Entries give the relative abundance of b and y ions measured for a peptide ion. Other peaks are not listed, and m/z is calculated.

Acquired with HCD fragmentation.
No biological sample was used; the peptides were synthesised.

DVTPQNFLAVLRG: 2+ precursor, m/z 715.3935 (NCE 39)
1114.637 (1000) y10
889.525 (980) y8
215.103 (710) b2
515.330 (680) y5
628.414 (630) y6
775.482 (450) y7
1017.584 (370) y9
444.293 (300) y4
345.224 (260) y3
557.822 (240) y10^2+
316.150 (160) b3
232.140 (140) y2
1215.684 (60) y11
608.346 (20) y11^2+
509.296 (10) y9^2+

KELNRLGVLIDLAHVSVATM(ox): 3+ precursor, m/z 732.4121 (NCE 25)
166.053 (1000) y1
965.068 (890) b18^2+
267.101 (690) y2
1015.591 (450) b19^2+
929.549 (380) b17^2+
836.499 (230) b15^2+
338.138 (220) y3
880.015 (170) b16^2+
568.861 (140) b10^2+
786.965 (120) b14^2+
512.319 (110) b9^2+
626.375 (90) b11^2+
1034.067 (90) y19^2+
718.435 (80) b13^2+
437.206 (60) y4
1059.514 (60) y10
682.917 (50) b12^2+
455.777 (40) b8^2+
524.238 (40) y5
1023.631 (30) b9
258.145 (20) b2

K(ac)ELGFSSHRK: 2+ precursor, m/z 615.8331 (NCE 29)
300.155 (1000) b2
818.427 (930) y7
931.511 (850) y8
614.337 (510) y5
466.259 (300) y8^2+
413.239 (290) b3
1060.553 (250) y9
147.113 (120) y1
527.305 (120) y4
761.405 (120) y6
303.214 (100) y2
440.273 (80) y3
530.780 (60) y9^2+

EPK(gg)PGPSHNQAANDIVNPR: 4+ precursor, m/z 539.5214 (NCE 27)
485.283 (1000) y4
386.215 (260) y3
779.356 (240) b14^2+
272.172 (90) y2
598.367 (80) y5
469.241 (70) b3
664.821 (60) b12^2+
629.302 (50) b11^2+
175.119 (40) y1
606.310 (40) y11^2+
835.898 (40) b15^2+
243.145 (30) y4^2+
721.842 (30) b13^2+
529.754 (20) b9^2+
593.784 (20) b10^2+
519.906 (10) b14^3+
530.597 (10) y15^3+

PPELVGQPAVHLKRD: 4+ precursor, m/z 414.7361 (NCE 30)
468.275 (1000) y8^2+
437.239 (480) b4
536.308 (220) b5
610.349 (220) y11^2+
668.384 (200) y5
419.748 (160) y7^2+
324.155 (150) b3
531.325 (150) y4
312.519 (130) y8^3+
384.230 (130) y6^2+
334.696 (120) y5^2+
134.045 (110) y1
593.329 (100) b6
418.241 (90) y3
767.452 (70) y6
195.113 (40) b2
290.146 (40) y2
838.489 (40) y7
560.815 (30) y10^2+
935.542 (30) y8
721.388 (20) b7

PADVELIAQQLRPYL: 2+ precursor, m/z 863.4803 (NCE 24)
392.218 (1000) y3
988.557 (750) y8
1334.743 (710) b12
625.319 (570) b6
548.319 (450) y4
667.875 (390) b12^2+
1101.641 (390) y9
738.403 (340) b7
512.235 (330) b5
917.520 (310) y7
284.124 (250) b3
383.193 (250) b4
1214.726 (230) y10
661.403 (220) y5
789.462 (220) y6
1343.768 (220) y11
809.440 (170) b8
1178.642 (150) b11
797.933 (120) b14^2+
1065.557 (110) b10
937.499 (80) b9
169.097 (70) b2
1557.864 (70) y13
295.165 (40) y2
1442.837 (40) y12
716.401 (30) b13^2+
1628.901 (10) y14

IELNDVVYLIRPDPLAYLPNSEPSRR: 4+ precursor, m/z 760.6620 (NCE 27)
933.171 (1000) y24^3+
243.134 (817) b2
895.477 (550) y23^3+
786.097 (450) y20^3+
819.448 (333) b14^2+
750.402 (317) y13^2+
857.462 (283) y22^3+
753.074 (267) y19^3+
976.186 (250) y25^3+
819.120 (233) y21^3+
934.492 (167) y16^2+
356.218 (83) b3
698.720 (67) y18^3+
258.156 (50) y4^2+
623.331 (50) y16^3+
661.025 (50) y17^3+
856.442 (50) y15^2+
471.741 (33) y8^2+
585.288 (33) b5
942.475 (33) y8
175.119 (17) y1

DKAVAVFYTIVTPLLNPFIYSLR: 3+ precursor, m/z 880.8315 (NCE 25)
895.504 (1000) y7
1332.767 (740) y11
666.887 (700) y11^2+
1009.547 (680) y8
584.340 (270) b6
717.411 (260) y12^2+
1308.720 (250) b12
448.255 (240) y7^2+
1108.604 (230) b10
1122.631 (230) y9
1433.815 (210) y12
654.864 (200) b12^2+
1207.672 (200) b11
995.520 (180) b9
538.298 (170) y4
731.409 (130) b7
554.805 (100) b10^2+
414.235 (90) b4
505.277 (90) y8^2+
894.472 (90) b8
375.235 (80) y3
498.263 (80) b9^2+
798.451 (80) y6
485.272 (70) b5
651.382 (70) y5
703.390 (70) b13^2+
604.340 (60) b11^2+
1235.715 (60) y10
759.932 (50) b14^2+
1532.884 (50) y13
816.474 (40) b15^2+
1518.857 (40) b14
175.119 (30) y1
244.129 (30) b2
315.166 (30) b3
766.945 (30) y13^2+
874.011 (30) y15^2+
288.203 (20) y2
561.819 (20) y9^2+
1163.664 (20) y20^2+
1745.984 (20) b16
1747.015 (20) y15
447.740 (10) b8^2+
873.495 (10) b16^2+
1631.941 (10) b15

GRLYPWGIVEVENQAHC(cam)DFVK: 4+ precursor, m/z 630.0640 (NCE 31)
830.431 (1000) b7
738.333 (450) y12^2+
787.867 (450) y13^2+
673.812 (420) y11^2+
943.515 (400) b8
490.277 (390) b4
147.113 (300) y1
876.403 (210) y7
415.719 (200) b7^2+
805.366 (190) y6
624.277 (160) y10^2+
773.409 (160) b6
559.756 (150) y9^2+
668.307 (130) y5
472.261 (120) b8^2+
872.920 (120) y15^2+
294.169 (110) b5^2+
1118.505 (100) y9
393.250 (90) y3
246.181 (80) y2
587.330 (70) b5
1247.547 (70) y10
508.277 (60) y4
844.409 (60) y14^2+
197.128 (50) y3^2+
1004.462 (50) y8
1346.616 (50) y11
387.208 (40) b6^2+
757.394 (40) b13^2+
1042.583 (40) b9
327.214 (30) b3
214.130 (20) b2
502.735 (20) y8^2+
521.795 (20) b9^2+
1005.486 (20) b17^2+